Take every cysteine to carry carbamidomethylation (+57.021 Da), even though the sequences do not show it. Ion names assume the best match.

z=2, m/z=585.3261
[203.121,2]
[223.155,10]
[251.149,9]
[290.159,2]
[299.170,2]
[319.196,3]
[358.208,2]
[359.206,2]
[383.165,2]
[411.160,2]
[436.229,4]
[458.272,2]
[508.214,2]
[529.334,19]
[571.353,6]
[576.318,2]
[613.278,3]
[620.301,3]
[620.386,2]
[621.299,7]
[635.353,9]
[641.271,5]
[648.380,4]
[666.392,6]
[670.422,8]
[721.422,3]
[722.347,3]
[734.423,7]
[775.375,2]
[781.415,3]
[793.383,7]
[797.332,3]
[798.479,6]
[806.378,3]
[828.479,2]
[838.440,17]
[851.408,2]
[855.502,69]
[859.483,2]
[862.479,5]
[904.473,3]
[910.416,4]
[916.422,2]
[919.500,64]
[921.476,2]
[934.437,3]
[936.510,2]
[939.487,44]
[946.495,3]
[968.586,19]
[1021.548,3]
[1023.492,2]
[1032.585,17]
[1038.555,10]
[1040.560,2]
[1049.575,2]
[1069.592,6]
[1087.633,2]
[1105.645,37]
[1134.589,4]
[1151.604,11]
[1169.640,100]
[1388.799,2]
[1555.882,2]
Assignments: {"y5+": 635.353, "y6+ +V": 734.423, "y7+ +Q": 862.479, "y8+ +G": 919.500, "y9+ +I": 1032.585, "b2+ +HI": 251.149, "b4+ +GQ": 436.229, "b6+ +VI": 648.380, "y3-NH3+": 358.208, "y4-CH4SO+": 458.272, "y5-CH4SO+": 571.353, "y6-CH4SO+": 670.422, "y7-CH4SO+": 798.479, "y8-CH4SO+": 855.502, "y9-CH4SO+": 968.586, "b3-H2O+": 290.159, "a2+": 223.155, "a6+": 620.386, "prec-H2O++": 576.318, "prec+": 1169.640, "IGQ internal": 299.170}
Candidate: HIGQVIM(ox)SIR
Confidence: high, 99%
Formula: C50H88N16O14S; Intensity explained: 59%; Cleavages seen: 6 of 9; Specificity: one end was not made by the enzyme; Order not fixed by the main ion series: M7-R10

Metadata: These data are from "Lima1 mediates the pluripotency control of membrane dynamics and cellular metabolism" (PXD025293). Species of origin: Mus musculus. Recorded for this sample: treatment: proximity-dependent biotinylation of Lima1 interactors; extract: anti-biotin antibody enrichment of biotinylated peptides. Digestion enzyme: trypsin. MS used: timsTOF Pro. Peaks come from MaxQuant's processed lists, in which most multiply charged fragments are given as 1+.